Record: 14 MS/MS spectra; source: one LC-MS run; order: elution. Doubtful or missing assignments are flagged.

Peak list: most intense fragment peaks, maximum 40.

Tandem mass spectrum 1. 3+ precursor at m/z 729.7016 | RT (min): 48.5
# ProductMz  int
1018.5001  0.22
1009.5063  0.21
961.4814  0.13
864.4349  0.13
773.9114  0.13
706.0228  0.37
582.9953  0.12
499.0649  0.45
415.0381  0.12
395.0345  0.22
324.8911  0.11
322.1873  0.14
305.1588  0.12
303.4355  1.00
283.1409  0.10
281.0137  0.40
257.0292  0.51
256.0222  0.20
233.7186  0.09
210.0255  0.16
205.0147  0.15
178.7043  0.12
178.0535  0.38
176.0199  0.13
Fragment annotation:
* 322.19 = y2
* 864.43 = y8
* 961.48 = y9
* 1018.50 = y10
* 1009.51 = y21(2+)
* 283.14 = b4
* 305.16 = y2-NH3
Plausible peptides: {"APGGSGVDKKGDVGPGAGEVEFR as its M+1 isotope": "90%"}
PTMs: none
Calculated monoisotopic mass: 2185.0764 Da
Bond coverage: 6 of 22
Precursor neutral mass: 2186.083 Da (M+1 peak)

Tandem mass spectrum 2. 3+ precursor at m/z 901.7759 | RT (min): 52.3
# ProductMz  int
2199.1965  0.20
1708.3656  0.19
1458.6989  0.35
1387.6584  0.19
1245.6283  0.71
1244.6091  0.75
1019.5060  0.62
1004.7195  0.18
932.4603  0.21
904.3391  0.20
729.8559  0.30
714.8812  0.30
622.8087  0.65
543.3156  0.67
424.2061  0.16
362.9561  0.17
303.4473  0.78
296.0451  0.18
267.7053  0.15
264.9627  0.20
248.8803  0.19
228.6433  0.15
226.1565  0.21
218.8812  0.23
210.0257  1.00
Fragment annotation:
* 543.32 = y5
* 932.46 = y9
* 1019.51 = y10
* 1244.61 = y12
* 622.81 = y12(2+)
* 226.16 = b2
* 1387.66 = b12
* 1458.70 = b13
* 729.86 = b13(2+)
Plausible peptides: {"KPAIFDKDEPDMAPQSSSSQPLEGK as its M+1 isotope": "90%"}
PTMs: none
Calculated monoisotopic mass: 2701.2905 Da
Bond coverage: 6 of 24
Precursor neutral mass: 2702.306 Da (M+1 peak)

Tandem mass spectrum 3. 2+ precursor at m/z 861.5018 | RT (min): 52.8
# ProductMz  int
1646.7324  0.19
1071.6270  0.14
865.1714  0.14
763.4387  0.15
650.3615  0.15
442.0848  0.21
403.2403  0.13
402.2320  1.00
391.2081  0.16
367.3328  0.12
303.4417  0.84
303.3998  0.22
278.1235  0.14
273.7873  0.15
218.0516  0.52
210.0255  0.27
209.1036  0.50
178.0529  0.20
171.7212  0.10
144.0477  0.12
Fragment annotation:
* 402.23 = y4
* 1071.63 = y10
* 209.10 = b2
* 650.36 = b6
* 763.44 = b7
* 278.12 = b3-H2O
* 391.21 = b4-H2O
Plausible peptides: {"AHSIQIIKVESIPASK as its M+1 isotope": "90%"}
PTMs: none
Calculated monoisotopic mass: 1719.9883 Da
Bond coverage: 4 of 15
Precursor neutral mass: 1720.989 Da (M+1 peak)

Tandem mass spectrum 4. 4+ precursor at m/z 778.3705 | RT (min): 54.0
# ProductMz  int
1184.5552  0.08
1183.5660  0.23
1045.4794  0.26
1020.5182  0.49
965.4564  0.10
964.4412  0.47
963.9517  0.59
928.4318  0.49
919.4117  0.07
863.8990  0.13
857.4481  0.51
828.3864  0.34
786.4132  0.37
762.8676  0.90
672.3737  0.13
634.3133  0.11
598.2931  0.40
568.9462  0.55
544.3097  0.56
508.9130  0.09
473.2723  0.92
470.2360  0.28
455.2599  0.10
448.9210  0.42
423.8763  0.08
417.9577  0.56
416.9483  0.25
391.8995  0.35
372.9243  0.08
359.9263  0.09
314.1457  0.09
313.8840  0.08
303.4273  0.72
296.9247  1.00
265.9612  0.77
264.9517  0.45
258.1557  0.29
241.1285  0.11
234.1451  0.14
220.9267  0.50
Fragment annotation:
* 234.15 = y2
* 473.27 = y5
* 544.31 = y6
* 672.37 = y7
* 786.41 = y8
* 857.45 = y9
* 1020.52 = y10
* 1183.57 = y11
* 258.16 = b2
* 470.24 = b4
* 598.29 = b5
* 634.31 = b11(2+)
* 762.87 = b13(2+)
* 508.91 = b13(3+)
* 828.39 = b14(2+)
* 863.90 = b15(2+)
* 928.43 = b16(2+)
* 963.95 = b17(2+)
* 1045.48 = b18(2+)
* 455.26 = y5-H2O
* 241.13 = b2-NH3
* 919.41 = b16-H2O(2+)
* 314.15 = int. ANQ
Plausible peptides: {"TRPDQPKDITDQEMAEAYYANQAPAASK as its M+1 isotope": "99%"}
PTMs: none
Calculated monoisotopic mass: 3108.4458 Da
Bond coverage: 16 of 27
Precursor neutral mass: 3109.453 Da (M+1 peak)

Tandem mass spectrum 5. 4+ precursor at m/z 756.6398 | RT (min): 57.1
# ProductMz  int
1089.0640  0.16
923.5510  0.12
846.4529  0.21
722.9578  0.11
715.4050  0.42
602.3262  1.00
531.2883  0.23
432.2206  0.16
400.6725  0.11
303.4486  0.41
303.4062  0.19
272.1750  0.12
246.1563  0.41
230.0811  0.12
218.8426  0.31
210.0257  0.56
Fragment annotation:
* 246.16 = y2
* 432.22 = y4
* 531.29 = y5
* 602.33 = y6
* 715.41 = y7
* 846.45 = y8
Plausible peptides: {"ILASEAERQEHINKASGEAAAMIAVADAR as its M+1 isotope": "55%"}
Precursor neutral mass: 3022.530 Da (M+1 peak)

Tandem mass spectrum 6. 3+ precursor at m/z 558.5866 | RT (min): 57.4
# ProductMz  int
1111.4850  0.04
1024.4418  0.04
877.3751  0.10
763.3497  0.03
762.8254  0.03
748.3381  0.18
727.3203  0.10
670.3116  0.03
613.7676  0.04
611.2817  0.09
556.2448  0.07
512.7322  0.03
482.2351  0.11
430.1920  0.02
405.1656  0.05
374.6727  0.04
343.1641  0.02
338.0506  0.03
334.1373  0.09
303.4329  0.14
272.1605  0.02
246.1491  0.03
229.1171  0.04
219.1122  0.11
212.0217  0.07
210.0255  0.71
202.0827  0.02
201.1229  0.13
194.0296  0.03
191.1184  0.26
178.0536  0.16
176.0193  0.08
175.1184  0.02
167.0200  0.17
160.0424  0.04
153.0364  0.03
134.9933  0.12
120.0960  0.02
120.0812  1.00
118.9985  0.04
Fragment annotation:
* 175.12 = y1
* 482.24 = y4
* 611.28 = y5
* 748.34 = y6
* 374.67 = y6(2+)
* 877.38 = y7
* 1024.44 = y8
* 512.73 = y8(2+)
* 1111.49 = y9
* 556.24 = y9(2+)
* 727.32 = y12(2+)
* 762.83 = y13(2+)
* 219.11 = b2
* 334.14 = b3
* 430.19 = y7-H2O(2+)
* 191.12 = a2
* 201.12 = int. DL-CO
* 202.08 = int. NS
* 229.12 = int. DL
* 120.08 = immonium F
Plausible peptides: {"FADLNSFEHEYGSR as its M+2 isotope": "99%"}
PTMs: none
Calculated monoisotopic mass: 1670.7325 Da
Bond coverage: 10 of 13
Precursor neutral mass: 1672.738 Da (M+2 peak)

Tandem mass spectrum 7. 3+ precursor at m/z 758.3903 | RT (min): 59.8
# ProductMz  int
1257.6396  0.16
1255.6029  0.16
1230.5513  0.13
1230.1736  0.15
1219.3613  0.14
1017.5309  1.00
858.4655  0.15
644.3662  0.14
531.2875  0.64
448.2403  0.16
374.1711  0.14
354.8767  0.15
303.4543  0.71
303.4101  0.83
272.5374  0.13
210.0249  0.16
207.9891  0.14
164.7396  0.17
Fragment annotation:
* 531.29 = y5
* 644.37 = y6
* 1017.53 = y9
* 448.24 = b8(2+)
* 1255.60 = b11
* 374.17 = int. PFE
Plausible peptides: {"NATRPQNLMTQPFELPATSR as its M+1 isotope": "60%"}
Precursor neutral mass: 2272.149 Da (M+1 peak)

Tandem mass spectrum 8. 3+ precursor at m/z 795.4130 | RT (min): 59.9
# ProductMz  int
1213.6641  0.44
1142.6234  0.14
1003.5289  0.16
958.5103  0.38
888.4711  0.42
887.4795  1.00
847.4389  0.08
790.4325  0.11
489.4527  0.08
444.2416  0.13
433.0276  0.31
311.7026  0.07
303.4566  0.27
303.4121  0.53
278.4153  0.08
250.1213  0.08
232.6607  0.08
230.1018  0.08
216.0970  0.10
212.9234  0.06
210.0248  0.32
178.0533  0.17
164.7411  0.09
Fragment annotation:
* 790.43 = y7
* 887.48 = y8
* 444.24 = y8(2+)
* 958.51 = y9
* 1142.62 = y11
* 1213.66 = y12
* 216.10 = int. SQ
Plausible peptides: {"YSQSPVGSNHIAAIAPGNSLLMR as its M+1 isotope": "55%", "YSQSPVGSN[+0.9840]HIAAIAPGNSLLMR": "5%"}
Precursor neutral mass: 2383.217 Da (M+1 peak)

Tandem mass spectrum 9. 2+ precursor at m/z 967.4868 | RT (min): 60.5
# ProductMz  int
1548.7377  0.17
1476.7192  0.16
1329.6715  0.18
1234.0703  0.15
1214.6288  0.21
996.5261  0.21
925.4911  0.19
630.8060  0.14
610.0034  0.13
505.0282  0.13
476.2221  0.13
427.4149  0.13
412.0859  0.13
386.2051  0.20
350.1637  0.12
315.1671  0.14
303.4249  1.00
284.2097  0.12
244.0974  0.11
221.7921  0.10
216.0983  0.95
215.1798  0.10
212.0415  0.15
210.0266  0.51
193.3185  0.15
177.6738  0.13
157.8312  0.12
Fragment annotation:
* 925.49 = y9
* 996.53 = y10
* 1214.63 = y12
* 1329.67 = y13
* 1476.72 = y14
* 216.10 = b2
* 315.17 = b3
* 386.21 = b4
Plausible peptides: {"SQVAAFDAFAATTTTTTTK as its M+1 isotope": "90%"}
PTMs: none
Calculated monoisotopic mass: 1931.9476 Da
Bond coverage: 8 of 18
Precursor neutral mass: 1932.959 Da (M+1 peak)

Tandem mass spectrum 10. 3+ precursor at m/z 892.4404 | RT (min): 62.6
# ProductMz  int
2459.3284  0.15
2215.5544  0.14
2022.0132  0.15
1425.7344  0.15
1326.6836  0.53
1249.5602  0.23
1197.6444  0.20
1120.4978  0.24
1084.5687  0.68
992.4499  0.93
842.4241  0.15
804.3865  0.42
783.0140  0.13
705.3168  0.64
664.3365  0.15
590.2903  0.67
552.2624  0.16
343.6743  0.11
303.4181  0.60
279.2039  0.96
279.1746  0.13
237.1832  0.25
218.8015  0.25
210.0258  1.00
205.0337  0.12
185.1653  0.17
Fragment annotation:
* 590.29 = y5
* 705.32 = y6
* 804.39 = y7
* 992.45 = y9
* 1120.50 = y10
* 1249.56 = y11
* 842.42 = b7
* 1084.57 = b9
* 1197.64 = b10
* 1326.68 = b11
* 1425.73 = b12
* 185.17 = a2
Plausible peptides: {"LVNEERTLEIEVEQGMVDGQETR as its M+1 isotope": "90%"}
PTMs: none
Calculated monoisotopic mass: 2673.2916 Da
Bond coverage: 10 of 22
Precursor neutral mass: 2674.299 Da (M+1 peak)

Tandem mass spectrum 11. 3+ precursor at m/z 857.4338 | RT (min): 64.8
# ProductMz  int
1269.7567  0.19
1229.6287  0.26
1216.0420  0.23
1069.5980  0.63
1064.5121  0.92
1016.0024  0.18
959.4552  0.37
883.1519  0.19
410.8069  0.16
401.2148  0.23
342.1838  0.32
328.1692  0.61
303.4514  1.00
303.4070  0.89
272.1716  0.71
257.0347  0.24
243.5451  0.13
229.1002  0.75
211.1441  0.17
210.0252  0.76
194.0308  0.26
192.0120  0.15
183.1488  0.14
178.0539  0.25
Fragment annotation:
* 272.17 = y2
* 401.21 = y3
* 1069.60 = y9
* 1229.63 = y10
* 959.46 = y16(2+)
* 1016.00 = y17(2+)
* 1064.51 = y18(2+)
* 211.14 = b2
* 342.18 = b3
* 183.15 = a2
* 229.10 = int. PM
* 328.17 = int. PMV
Plausible peptides: {"IPMVPIGWGEMQC[+57.0215]PQTTIKEPR as its M+2 isotope": "90%"}
PTMs: carbamidomethylation on C13
Calculated monoisotopic mass: 2567.2699 Da
Bond coverage: 9 of 21
Precursor neutral mass: 2569.280 Da (M+2 peak)

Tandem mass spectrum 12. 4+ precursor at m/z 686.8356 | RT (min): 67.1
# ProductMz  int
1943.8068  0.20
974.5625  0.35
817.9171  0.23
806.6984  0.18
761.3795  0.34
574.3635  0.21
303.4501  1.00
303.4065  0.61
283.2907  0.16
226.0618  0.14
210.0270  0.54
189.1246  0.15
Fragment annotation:
* 574.36 = y5
* 974.56 = y9
* 761.38 = y14(2+)
* 817.92 = y15(2+)
Plausible peptides: {"AMTYEEAQALIDDSTETGEIAKSLR as its M+2 isotope": "60%"}
Precursor neutral mass: 2743.313 Da (M+2 peak)

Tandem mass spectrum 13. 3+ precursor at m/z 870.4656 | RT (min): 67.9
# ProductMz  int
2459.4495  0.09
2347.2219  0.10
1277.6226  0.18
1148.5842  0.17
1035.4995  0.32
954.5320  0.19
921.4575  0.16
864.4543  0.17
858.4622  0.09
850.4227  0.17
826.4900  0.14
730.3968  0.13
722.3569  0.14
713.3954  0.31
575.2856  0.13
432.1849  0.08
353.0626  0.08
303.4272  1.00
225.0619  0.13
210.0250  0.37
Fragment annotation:
* 575.29 = y5
* 722.36 = y6
* 850.42 = y7
* 921.46 = y8
* 1035.50 = y9
* 1148.58 = y10
* 1277.62 = y11
* 713.40 = b6
* 826.49 = b7
* 954.53 = b8
* 730.40 = b12(2+)
Plausible peptides: {"NRESLIIQTFKELNAQFGTQNR as its M+2 isotope": "90%"}
PTMs: none
Calculated monoisotopic mass: 2606.3565 Da
Bond coverage: 10 of 21
Precursor neutral mass: 2608.375 Da (M+2 peak)

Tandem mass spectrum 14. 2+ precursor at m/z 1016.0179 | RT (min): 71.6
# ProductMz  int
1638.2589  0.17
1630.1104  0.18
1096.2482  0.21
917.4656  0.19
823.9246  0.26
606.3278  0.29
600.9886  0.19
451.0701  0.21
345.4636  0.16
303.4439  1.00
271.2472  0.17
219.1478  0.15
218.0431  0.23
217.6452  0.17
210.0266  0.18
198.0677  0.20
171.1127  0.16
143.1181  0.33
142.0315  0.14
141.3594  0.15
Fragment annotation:
* 606.33 = y6
* 917.47 = y9
* 171.11 = b2
* 143.12 = a2
Plausible peptides: {"GIVDPLEELFSHSPGAFSK as its M+1 isotope": "60%"}
Precursor neutral mass: 2030.021 Da (M+1 peak)

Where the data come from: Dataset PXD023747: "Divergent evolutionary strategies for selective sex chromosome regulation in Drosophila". Sample from Drosophila virilis. FLAG pull-down; on-bead trypsin digestion, reduction, alkylation, desalting; Ultimate 3000 nanoLC, 15 cm ReproSil C18-AQ column, 50-min acetonitrile gradient; Q Exactive HF, data-dependent top-10 acquisition, label-free. Recorded for this sample: treatment: FLAG-only control pull-down; extract: anti-FLAG affinity purification, on-bead tryptic digest. The proteins underwent trypsin digestion. Fragmentation was carried out by HCD, with Q Exactive HF as the instrument.